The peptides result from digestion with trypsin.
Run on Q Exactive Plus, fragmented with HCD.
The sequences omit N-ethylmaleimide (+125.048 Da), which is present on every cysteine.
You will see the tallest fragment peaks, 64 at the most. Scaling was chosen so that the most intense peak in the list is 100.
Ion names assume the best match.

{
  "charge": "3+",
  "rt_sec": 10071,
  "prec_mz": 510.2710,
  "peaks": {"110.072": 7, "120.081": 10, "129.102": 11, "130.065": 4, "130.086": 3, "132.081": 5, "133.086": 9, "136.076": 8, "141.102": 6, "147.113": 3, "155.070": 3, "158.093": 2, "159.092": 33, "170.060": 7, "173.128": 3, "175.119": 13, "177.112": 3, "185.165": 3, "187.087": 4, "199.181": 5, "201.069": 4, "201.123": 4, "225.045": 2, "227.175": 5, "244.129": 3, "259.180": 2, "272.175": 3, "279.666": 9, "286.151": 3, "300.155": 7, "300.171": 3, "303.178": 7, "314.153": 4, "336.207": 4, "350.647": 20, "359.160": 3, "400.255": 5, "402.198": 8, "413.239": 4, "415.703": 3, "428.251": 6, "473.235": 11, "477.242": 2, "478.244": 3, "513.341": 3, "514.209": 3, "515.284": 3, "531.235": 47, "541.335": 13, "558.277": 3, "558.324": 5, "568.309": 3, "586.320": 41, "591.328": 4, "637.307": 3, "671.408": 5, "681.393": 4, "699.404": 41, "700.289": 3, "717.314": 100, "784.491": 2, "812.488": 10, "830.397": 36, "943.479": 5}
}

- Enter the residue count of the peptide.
  The peptide has 12 residues.

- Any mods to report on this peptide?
  No, none.

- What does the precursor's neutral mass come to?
  Evaluating 3 × (m/z − 1.00728) gives 1527.791 Da.

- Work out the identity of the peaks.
  175.119 y1, 303.178 y2, 531.235 y3, 717.314 y4, 359.160 y4++, 830.397 y5, 415.703 y5++, 943.479 y6, 402.198 b4, 473.235 b5, 586.320 b6, 699.404 b7, 812.488 b8, 158.093 y1-NH3, 286.151 y2-NH3, 514.209 y3-NH3, 700.289 y4-NH3, 350.647 y4-NH3++, 568.309 b6-H2O, 681.393 b7-H2O, 558.324 a6, 671.408 a7, 784.491 a8, 199.181 internal-LL-CO, 227.175 internal-LL, 244.129 internal-KD, 272.175 internal-LW-CO, 300.155 internal-DAL, 300.171 internal-LW, 413.239 internal-DALL, 428.251 internal-KDAL, 159.092 W immonium

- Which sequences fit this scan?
  SAKDALLLWCQR, 99%

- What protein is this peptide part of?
  Karst, isoform E (kst, A8JNJ6), residues 197 to 208.

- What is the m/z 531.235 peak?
  m/z 531.235 represents y3, namely the last 3 residues (CQR), charge 1+.

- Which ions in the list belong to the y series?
  y1, y2, y3, y4, y5 and y6.

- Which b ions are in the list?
  b4, b5, b6, b7 and b8.